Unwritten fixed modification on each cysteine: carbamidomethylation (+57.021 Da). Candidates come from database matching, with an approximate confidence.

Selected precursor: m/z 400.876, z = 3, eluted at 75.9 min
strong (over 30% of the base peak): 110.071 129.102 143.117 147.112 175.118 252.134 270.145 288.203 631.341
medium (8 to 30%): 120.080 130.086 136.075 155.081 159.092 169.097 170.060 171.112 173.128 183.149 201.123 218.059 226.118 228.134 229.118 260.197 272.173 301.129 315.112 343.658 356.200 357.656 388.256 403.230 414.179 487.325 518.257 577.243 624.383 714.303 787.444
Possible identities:
1. PGCVYHVQLK 99%
Calculated mass: 1199.6121 Da
Explained intensity: 34%
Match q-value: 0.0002
Measured neutral mass: 1199.606 Da
Fragment matches: 110.071 (imm(H)), 129.102 (y1-H2O), 130.086 (y1-NH3), 136.075 (imm(Y)), 147.112 (y1), 155.081 (b2), 260.197 (y2), 315.112 (b3), 357.656 (b6(2+)), 388.256 (y3), 414.179 (b4), 487.325 (y4), 577.243 (b5), 624.383 (y5), 714.303 (b6), 787.444 (y6)

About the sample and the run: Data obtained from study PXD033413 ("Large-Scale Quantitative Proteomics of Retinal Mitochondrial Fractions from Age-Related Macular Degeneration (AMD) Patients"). Sample organism: Homo sapiens. The sample: material: retinal pigment epithelium, organelle-enriched fraction; clinical group: early AMD (Minnesota Grading System stage 2). Enzyme used for proteolysis: trypsin. Data were collected on Orbitrap Fusion Lumos.